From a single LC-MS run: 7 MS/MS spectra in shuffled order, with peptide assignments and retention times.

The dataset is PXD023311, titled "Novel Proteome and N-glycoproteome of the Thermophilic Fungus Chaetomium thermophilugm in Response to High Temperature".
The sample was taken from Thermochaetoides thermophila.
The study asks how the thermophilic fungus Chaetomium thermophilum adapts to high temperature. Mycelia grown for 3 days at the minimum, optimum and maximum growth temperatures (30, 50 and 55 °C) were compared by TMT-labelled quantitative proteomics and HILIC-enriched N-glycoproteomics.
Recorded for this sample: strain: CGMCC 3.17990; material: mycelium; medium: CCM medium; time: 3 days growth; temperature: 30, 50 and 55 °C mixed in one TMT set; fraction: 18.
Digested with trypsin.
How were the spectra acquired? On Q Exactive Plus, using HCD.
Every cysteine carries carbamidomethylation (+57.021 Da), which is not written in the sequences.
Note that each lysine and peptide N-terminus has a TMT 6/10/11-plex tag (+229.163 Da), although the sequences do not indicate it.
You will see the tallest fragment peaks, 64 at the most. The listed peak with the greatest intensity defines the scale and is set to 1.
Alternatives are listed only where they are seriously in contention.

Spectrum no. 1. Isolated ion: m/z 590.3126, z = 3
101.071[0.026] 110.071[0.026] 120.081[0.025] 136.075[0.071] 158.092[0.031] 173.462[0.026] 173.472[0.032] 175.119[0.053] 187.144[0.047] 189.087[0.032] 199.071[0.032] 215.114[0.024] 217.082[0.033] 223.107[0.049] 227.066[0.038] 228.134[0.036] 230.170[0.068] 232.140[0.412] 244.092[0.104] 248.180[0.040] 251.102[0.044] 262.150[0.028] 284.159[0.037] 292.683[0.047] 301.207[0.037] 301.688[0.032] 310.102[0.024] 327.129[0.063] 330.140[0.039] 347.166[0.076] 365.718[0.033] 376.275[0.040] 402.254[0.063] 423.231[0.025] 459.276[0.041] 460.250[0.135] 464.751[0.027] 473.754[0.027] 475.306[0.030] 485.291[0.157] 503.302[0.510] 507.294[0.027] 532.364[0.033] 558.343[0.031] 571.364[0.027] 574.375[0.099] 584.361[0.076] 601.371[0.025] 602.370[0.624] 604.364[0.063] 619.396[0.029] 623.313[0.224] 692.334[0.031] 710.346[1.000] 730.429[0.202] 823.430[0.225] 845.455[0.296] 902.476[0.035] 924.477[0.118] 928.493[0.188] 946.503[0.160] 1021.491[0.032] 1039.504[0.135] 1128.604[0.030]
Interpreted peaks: y(1) = 175.119, y(2) = 232.140, y(3) = 347.166, y(4) = 460.250, y(5) = 623.313, y(6) = 710.346, y(7) = 823.430, y(8) = 924.477, y(9) = 1039.504, b(1) = 301.207, b(2) = 402.254, b(3) = 503.302, b(4) = 602.370, b(5) = 730.429, b(6) = 845.455, b(7) = 946.503, y(1)-NH3 = 158.092, y(2)-NH3 = 215.114, y(3)-NH3 = 330.140, y(6)-H2O = 692.334, y(9)-H2O = 1021.491, b(3)-H2O = 485.291, b(4)-H2O = 584.361, b(7)-H2O = 928.493, b(9)-H2O = 1128.604, a(3) = 475.306, a(4) = 574.375, internal DT-CO = 189.087, internal DT-H2O = 199.071, internal DT = 217.082, internal SY-CO = 223.107, internal VQ = 228.134, internal QD = 244.092, internal SY = 251.102, imm Q = 101.071, imm Y = 136.075, cleaved tag = 230.170
Candidate: ATTVQDTISYIDGR
Match confidence: 0.99
Alternative assignments: none
Recorded at 26.3 min

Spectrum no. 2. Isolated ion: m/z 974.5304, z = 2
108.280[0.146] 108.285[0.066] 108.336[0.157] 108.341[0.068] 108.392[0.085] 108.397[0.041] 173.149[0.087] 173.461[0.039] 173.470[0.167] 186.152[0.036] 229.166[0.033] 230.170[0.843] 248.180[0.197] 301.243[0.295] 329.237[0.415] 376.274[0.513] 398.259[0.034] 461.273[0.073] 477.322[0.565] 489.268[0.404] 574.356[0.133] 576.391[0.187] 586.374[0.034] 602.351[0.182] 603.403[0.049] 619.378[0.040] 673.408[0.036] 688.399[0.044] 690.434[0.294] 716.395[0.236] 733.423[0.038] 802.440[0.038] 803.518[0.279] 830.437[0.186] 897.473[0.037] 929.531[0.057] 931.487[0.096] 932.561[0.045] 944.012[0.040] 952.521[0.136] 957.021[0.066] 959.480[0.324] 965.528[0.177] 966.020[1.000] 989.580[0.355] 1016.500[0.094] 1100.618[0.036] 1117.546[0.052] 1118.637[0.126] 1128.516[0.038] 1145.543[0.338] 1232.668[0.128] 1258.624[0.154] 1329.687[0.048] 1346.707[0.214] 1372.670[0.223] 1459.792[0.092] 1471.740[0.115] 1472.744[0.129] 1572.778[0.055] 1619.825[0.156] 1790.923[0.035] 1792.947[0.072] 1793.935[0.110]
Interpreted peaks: y(1) = 376.274, y(2) = 477.322, y(3) = 576.391, y(4) = 690.434, y(5) = 803.518, y(6) = 932.561, y(7) = 989.580, y(9) = 1232.668, y(10) = 1346.707, y(11) = 1459.792, y(12) = 1619.825, b(1) = 329.237, b(2) = 489.268, b(3) = 602.351, b(4) = 716.395, b(5) = 830.437, b(6) = 959.480, b(7) = 1016.500, b(8) = 1145.543, b(9) = 1258.624, b(10) = 1372.670, b(11) = 1471.740, b(12) = 1572.778, y(4)-NH3 = 673.408, y(8)-H2O = 1100.618, y(10)-NH3 = 1329.687, b(8)-NH3 = 1128.516, a(1) = 301.243, a(2) = 461.273, a(3) = 574.356, a(4) = 688.399, a(5) = 802.440, a(6) = 931.487, a(8) = 1117.546, p-H2O++ = 965.528, p-NH3++ = 966.020, cleaved tag = 230.170, b(11) 13C = 1472.744
Candidate: VCLNNEGELNVTK
Match confidence: 0.99
Alternative assignments: none
Recorded at 21.7 min

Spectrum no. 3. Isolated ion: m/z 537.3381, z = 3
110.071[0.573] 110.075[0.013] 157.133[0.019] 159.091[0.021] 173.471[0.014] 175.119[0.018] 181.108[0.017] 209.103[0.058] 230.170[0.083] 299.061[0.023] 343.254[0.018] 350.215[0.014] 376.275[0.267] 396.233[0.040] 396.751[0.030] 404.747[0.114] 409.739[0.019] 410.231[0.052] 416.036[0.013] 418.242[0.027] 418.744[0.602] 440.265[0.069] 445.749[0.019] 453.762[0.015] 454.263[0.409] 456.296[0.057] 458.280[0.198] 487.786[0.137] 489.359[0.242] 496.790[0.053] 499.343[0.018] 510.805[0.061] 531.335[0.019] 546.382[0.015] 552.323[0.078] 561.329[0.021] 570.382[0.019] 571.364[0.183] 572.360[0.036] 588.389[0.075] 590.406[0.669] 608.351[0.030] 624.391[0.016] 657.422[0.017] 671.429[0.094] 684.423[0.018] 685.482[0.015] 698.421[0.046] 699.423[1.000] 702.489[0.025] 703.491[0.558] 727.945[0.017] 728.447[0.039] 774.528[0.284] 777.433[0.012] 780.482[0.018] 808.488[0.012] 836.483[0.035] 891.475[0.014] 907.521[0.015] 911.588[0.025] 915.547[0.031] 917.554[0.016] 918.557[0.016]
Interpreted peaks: y(1) = 376.275, y(2) = 489.359, y(3) = 590.406, y(4) = 703.491, y(5) = 774.528, y(6) = 911.588, y(6)++ = 456.296, b(1) = 343.254, b(2) = 458.280, b(3) = 571.364, b(4) = 699.423, b(5) = 836.483, b(5)++ = 418.744, b(6) = 907.521, b(6)++ = 454.263, b(7)++ = 510.805, b(8)++ = 561.329, y(4)-H2O = 685.482, b(2)-H2O = 440.265, b(5)-H2O++ = 409.739, b(5)-NH3++ = 410.231, b(6)-NH3++ = 445.749, b(8)-H2O++ = 552.323, a(4) = 671.429, a(5) = 808.488, p-H2O+++ = 531.335, internal HA-CO = 181.108, internal HA = 209.103, imm H = 110.071, cleaved tag = 230.170
Candidate: LDLQHAITLK
Match confidence: 0.99
Alternative assignments: none
Recorded at 24.9 min

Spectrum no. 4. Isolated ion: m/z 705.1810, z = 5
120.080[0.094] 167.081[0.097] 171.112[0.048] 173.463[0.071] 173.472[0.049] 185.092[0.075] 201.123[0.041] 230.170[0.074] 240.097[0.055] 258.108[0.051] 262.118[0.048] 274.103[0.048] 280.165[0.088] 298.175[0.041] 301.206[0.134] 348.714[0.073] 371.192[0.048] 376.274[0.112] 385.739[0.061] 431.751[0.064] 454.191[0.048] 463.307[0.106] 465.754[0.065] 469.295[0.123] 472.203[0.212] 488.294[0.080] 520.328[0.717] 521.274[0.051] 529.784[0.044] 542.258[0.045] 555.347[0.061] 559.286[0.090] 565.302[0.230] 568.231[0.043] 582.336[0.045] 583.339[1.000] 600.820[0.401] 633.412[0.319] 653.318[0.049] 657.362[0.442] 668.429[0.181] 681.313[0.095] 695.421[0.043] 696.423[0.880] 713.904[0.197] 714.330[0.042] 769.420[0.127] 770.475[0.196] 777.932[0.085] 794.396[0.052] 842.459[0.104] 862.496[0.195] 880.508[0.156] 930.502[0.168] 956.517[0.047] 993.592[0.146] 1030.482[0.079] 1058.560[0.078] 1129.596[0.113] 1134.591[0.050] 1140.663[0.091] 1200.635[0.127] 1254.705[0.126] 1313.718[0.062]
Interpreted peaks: y(1) = 376.274, y(2) = 463.307, y(3) = 520.328, y(4) = 633.412, y(5) = 770.475, y(5)++ = 385.739, y(6) = 930.502, y(6)++ = 465.754, y(7) = 1058.560, y(7)++ = 529.784, y(8) = 1129.596, y(8)++ = 565.302, y(9) = 1200.635, y(9)++ = 600.820, y(10) = 1313.718, y(10)++ = 657.362, y(11)++ = 713.904, y(12)++ = 777.932, y(13)++ = 842.459, y(15)++ = 956.517, y(19)++ = 1134.591, b(1) = 301.206, b(3) = 469.295, b(4) = 583.339, b(5) = 696.423, b(7) = 880.508, b(8) = 993.592, b(9) = 1140.663, b(10) = 1254.705, y(7)-NH3++ = 521.274, y(12)-NH3++ = 769.420, b(7)-H2O = 862.496, a(4) = 555.347, a(5) = 668.429, internal PS-H2O = 167.081, internal IG = 171.112, internal PS = 185.092, internal SI = 201.123, internal EQ-H2O = 240.097, internal EQ = 258.108, internal FN = 262.118, internal SAD = 274.103, internal LPS-H2O = 280.165, internal LPS = 298.175, internal IEQ = 371.192, internal PTSAD = 472.203, internal PSIFN = 559.286, imm F = 120.080, cleaved tag = 230.170
Candidate: APANLPSIFNPTSADIEQLLAAQCHIGSK
Match confidence: 0.99
Alternative assignments: none
Recorded at 33.8 min

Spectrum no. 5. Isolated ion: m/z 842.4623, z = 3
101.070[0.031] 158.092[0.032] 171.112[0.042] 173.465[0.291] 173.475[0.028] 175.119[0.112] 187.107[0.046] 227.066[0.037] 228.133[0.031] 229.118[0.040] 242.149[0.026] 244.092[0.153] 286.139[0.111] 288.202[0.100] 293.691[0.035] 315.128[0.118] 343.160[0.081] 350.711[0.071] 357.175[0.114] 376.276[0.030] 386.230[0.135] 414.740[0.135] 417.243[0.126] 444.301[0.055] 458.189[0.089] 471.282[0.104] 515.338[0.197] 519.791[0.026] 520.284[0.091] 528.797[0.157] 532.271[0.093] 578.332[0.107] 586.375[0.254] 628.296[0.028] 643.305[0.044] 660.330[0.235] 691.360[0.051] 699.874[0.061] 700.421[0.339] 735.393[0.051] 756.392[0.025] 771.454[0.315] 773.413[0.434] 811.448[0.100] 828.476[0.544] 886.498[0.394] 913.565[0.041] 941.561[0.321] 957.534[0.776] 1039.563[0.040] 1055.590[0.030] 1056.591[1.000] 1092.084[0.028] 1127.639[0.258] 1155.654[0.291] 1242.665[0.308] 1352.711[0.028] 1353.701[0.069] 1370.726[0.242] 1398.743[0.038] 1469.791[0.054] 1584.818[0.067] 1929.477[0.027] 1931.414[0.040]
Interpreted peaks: y(1) = 175.119, y(2) = 288.202, y(3) = 417.243, y(4) = 532.271, y(5) = 660.330, y(6) = 773.413, y(7) = 886.498, y(8) = 957.534, y(10) = 1127.639, y(11) = 1242.665, y(12) = 1370.726, y(13)++ = 735.393, y(14) = 1584.818, b(2) = 444.301, b(3) = 515.338, b(4) = 586.375, b(5) = 700.421, b(6) = 771.454, b(7) = 828.476, b(8) = 941.561, b(9) = 1056.591, b(10) = 1155.654, b(12) = 1398.743, y(1)-NH3 = 158.092, y(5)-NH3 = 643.305, y(6)-NH3 = 756.392, y(12)-H2O = 1352.711, y(12)-NH3 = 1353.701, b(7)-NH3 = 811.448, b(9)-NH3 = 1039.563, a(8) = 913.565, internal GL = 171.112, internal VQ = 228.133, internal LD = 229.118, internal LQ = 242.149, internal QD = 244.092, internal GLD = 286.139, internal QDA = 315.128, internal DVQ = 343.160, internal LQD = 357.175, internal DVQD = 458.189, imm Q = 101.070
Candidate: TLAANAGLDVQDAVALLQDELR
Match confidence: 0.90
Alternative assignments: TLAANAGLDVQDVAALLQDELR [0.05]
These differ by one swap of neighbours.
Recorded at 36.9 min

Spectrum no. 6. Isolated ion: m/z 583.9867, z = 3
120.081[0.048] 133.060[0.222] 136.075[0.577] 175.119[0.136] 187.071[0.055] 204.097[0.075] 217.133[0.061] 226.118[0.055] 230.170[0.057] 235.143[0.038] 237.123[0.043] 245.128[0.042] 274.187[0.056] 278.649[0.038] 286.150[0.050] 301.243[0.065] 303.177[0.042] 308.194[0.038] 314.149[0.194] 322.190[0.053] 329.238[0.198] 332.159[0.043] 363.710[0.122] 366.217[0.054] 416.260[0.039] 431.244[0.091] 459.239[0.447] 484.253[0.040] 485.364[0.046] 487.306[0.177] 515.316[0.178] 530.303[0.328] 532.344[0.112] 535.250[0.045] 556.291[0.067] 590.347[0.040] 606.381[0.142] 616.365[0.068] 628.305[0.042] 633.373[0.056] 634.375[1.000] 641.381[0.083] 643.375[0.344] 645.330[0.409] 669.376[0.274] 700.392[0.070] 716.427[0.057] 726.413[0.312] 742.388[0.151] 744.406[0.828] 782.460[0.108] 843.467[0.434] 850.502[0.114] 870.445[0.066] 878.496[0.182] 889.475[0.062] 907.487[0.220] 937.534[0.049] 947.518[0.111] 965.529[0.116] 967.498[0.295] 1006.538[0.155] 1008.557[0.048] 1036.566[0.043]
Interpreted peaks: y(1) = 175.119, y(2) = 303.177, y(3) = 416.260, y(4) = 530.303, y(5) = 645.330, y(6) = 744.406, y(7) = 843.467, b(1) = 329.238, b(2) = 515.316, b(3) = 643.375, b(5) = 907.487, y(2)-NH3 = 286.150, y(5)-NH3 = 628.305, b(4)-H2O = 726.413, b(5)-H2O = 889.475, a(1) = 301.243, imm Y = 136.075, cleaved tag = 230.170
Candidate: VWQTYVVDNLQR
Match confidence: 0.99
Alternative assignments: none
Recorded at 29.9 min

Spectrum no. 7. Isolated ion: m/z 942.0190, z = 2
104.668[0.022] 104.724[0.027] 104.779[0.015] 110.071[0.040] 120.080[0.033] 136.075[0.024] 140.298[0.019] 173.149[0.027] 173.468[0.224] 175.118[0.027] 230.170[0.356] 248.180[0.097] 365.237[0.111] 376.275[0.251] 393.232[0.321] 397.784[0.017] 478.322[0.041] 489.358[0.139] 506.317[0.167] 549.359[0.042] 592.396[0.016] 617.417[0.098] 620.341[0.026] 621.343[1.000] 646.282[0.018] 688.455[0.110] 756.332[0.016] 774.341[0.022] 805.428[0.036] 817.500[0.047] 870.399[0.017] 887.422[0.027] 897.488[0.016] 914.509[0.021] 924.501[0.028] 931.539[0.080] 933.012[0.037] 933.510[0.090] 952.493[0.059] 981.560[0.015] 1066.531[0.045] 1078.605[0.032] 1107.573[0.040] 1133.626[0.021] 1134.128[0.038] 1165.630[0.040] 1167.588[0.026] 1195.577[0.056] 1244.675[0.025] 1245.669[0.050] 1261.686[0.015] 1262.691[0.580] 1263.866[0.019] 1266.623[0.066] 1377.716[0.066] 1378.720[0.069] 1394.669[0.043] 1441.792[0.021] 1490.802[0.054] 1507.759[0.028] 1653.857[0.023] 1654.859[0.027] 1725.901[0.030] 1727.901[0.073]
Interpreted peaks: y(1) = 376.275, y(2) = 489.358, y(3) = 617.417, y(4) = 688.455, y(5) = 817.500, y(6) = 931.539, y(7) = 1078.605, y(8) = 1165.630, y(9) = 1262.691, y(10) = 1377.716, y(11) = 1490.802, b(1) = 393.232, b(2) = 506.317, b(3) = 621.343, b(5) = 805.428, b(6) = 952.493, b(7) = 1066.531, b(8) = 1195.577, b(9) = 1266.623, b(10) = 1394.669, b(11) = 1507.759, y(6)-NH3 = 914.509, y(9)-H2O = 1244.675, y(9)-NH3 = 1245.669, a(1) = 365.237, a(2) = 478.322, a(6) = 924.501, a(8) = 1167.588, p-H2O++ = 933.012, p-NH3++ = 933.510, internal PSFNEA = 646.282, imm F = 120.080, imm Y = 136.075, cleaved tag = 230.170, y(10) 13C = 1378.720
Candidate: YIDPSFNEAQIK
Match confidence: 0.99
Alternative assignments: none
Recorded at 24.9 min